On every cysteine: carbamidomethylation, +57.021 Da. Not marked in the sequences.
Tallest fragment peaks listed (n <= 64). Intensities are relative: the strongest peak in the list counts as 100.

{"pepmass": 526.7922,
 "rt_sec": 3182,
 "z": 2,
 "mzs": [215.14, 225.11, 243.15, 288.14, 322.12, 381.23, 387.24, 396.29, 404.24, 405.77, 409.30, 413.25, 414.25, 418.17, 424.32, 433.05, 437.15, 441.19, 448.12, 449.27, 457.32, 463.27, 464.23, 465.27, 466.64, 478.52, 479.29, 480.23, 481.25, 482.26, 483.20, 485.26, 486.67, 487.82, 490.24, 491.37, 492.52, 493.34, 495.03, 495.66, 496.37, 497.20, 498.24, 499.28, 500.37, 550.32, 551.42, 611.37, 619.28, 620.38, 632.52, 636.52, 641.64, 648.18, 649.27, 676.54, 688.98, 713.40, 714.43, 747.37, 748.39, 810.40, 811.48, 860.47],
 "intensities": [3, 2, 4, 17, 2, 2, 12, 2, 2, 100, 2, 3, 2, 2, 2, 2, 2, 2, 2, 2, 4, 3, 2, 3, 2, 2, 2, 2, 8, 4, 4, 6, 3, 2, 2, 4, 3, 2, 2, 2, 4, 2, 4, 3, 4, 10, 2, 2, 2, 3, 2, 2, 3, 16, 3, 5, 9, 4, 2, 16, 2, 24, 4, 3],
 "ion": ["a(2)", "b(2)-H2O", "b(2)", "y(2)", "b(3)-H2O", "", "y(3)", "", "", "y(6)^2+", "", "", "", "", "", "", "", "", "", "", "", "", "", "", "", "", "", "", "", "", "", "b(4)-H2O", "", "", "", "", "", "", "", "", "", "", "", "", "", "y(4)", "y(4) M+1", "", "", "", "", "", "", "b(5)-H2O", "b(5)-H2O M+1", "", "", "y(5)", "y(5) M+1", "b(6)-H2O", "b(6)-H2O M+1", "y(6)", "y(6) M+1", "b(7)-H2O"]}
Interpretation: ELPYYVLR
Confidence: near certain
Alternatives: nothing close
Elemental formula: C51H77N11O13 | Precursor mass error: -0.4 ppm | Matched intensity: 65% | Bond coverage: 5 of 7 | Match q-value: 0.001 | From protein: Fatty acyl-CoA reductase (TCDM_06967, V5AVK6) | Neutral mass: 1051.570 Da | Residues the ladder does not order: E1-L2, L7-R8

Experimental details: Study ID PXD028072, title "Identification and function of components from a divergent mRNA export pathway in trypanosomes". The sample was sourced from Trypanosoma cruzi Dm28c. Conditions of this sample: strain: Dm28c; genotype: wild type. For digestion, trypsin was used. What were the spectra measured on? LTQ Orbitrap XL ETD. Expect fragment mass errors of up to 0.5 m/z.